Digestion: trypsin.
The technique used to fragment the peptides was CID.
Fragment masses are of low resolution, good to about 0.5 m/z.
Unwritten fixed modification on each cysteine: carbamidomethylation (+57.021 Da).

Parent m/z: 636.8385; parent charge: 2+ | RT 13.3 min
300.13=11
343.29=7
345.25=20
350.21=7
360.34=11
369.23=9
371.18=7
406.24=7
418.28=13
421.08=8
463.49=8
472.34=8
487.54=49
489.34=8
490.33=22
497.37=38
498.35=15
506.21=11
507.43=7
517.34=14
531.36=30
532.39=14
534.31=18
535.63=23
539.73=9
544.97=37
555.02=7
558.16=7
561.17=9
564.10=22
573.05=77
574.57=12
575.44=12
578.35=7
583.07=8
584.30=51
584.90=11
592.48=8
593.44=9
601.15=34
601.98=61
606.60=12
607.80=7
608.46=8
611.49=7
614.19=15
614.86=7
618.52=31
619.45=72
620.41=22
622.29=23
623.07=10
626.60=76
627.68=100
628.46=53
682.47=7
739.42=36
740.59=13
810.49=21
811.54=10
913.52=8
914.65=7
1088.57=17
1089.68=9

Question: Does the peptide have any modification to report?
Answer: Modifications to report: none.

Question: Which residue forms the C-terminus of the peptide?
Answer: Residue: lysine (K).

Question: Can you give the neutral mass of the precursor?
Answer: It comes to 1271.662 Da, via (m/z − 1.00728) × 2.

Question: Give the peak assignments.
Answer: 300.13 b3, 343.29 y3-NH3, 360.34 y3, 487.54 y8²⁺, 497.37 y4, 498.35 y4 M+1, 534.31 b5, 544.97 y9²⁺, 592.48 y10-H2O²⁺, 627.68 p-H2O²⁺, 739.42 y6, 740.59 y6 M+1, 810.49 y7, 811.54 y7 M+1, 913.52 b8, 1088.57 y9, 1089.68 y9 M+1

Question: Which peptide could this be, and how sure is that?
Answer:
- AIDYAIEHGRK [firm, 99%]